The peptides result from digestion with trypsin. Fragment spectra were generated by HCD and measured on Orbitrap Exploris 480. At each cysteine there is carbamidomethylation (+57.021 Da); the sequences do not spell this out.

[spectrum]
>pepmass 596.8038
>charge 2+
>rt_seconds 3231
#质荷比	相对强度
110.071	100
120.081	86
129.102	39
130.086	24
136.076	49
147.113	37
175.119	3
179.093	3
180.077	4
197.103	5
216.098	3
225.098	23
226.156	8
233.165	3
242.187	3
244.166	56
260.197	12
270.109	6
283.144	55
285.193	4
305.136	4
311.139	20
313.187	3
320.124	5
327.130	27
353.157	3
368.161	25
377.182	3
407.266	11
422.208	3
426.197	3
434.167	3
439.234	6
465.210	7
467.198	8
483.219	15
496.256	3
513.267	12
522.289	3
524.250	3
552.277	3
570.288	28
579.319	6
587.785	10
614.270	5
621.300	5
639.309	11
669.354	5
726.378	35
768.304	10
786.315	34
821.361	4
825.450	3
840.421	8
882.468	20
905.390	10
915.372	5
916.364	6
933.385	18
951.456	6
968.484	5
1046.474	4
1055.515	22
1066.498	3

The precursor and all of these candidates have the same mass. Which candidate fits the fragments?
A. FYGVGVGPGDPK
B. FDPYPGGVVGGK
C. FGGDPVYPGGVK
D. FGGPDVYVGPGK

A fits best. Matched b and y ions by option: 11 for A, 2 for B, 2 for C and 2 for D.

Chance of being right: 99%
Annotation: 120.081 -> imm F | 129.102 -> y1-H2O | 130.086 -> y1-NH3 | 136.076 -> imm Y | 147.113 -> y1 | 226.156 -> y2-H2O | 244.166 -> y2 | 270.109 -> internal-PGD | 283.144 -> a2 | 311.139 -> b2 | 313.187 -> internal-GVGV | 327.130 -> internal-GPGD | 368.161 -> b3 | 377.182 -> internal-YGVG | 496.256 -> a5 | 513.267 -> y5 | 524.250 -> b5 | 552.277 -> y6-H2O | 570.288 -> y6 | 669.354 -> y7 | 726.378 -> y8 | 825.450 -> y9 | 882.468 -> y10